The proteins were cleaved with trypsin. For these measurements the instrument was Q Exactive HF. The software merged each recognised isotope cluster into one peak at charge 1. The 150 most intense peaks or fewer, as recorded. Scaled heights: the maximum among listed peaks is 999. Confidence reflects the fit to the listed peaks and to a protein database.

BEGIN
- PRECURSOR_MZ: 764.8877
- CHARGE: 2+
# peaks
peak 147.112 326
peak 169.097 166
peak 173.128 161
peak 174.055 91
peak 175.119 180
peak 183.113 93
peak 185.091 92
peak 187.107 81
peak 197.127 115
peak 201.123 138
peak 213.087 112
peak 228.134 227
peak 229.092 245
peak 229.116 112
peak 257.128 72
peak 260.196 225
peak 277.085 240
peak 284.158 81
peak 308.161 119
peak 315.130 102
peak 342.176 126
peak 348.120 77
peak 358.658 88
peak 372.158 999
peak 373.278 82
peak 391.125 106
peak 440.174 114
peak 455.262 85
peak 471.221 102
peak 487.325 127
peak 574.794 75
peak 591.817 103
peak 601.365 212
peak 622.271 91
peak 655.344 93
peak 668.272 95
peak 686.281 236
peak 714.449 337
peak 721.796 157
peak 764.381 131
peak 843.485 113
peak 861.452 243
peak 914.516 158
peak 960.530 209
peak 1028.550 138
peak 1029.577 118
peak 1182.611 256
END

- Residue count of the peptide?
  A total of 13 residues.

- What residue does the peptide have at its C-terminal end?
  It is lysine (K).

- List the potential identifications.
  (-17.03)-QIM(+15.99)ENAEINNIIK
Match confidence: very strong, 99%
Alternatives: none in contention

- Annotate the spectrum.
  b3 (372.16) | y6 (714.45) | y1 (147.11) | internal-NN (229.09) | internal-M(+15.99)E (277.09) | b6 (686.28) | internal-IN (228.13) | y2 (260.20) | y5 (601.37) | y8 (914.52) | y4 (487.33) | internal-INN (342.18) | b3-CH4SO (308.16) | a2 (197.13) | y7 (843.49) | internal-M(+15.99)EN (391.13) | internal-EINN (471.22) | internal-ENA (315.13) | b6-H2O (668.27) | internal-INNI (455.26) | y3 (373.28)

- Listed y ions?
  y1, y2, y3, y4, y5, y6, y7 and y8.

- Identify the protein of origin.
  DNA topoisomerase 2-alpha (TOP2A, P11388), residues 500 to 512 (shared; other genes: 1).

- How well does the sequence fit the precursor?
  The deviation from the calculated m/z of 764.8874 is +0.4 ppm.

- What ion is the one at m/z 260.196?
  mz=260.196; ion=y2; description=the last 2 residues (IK), charge 1+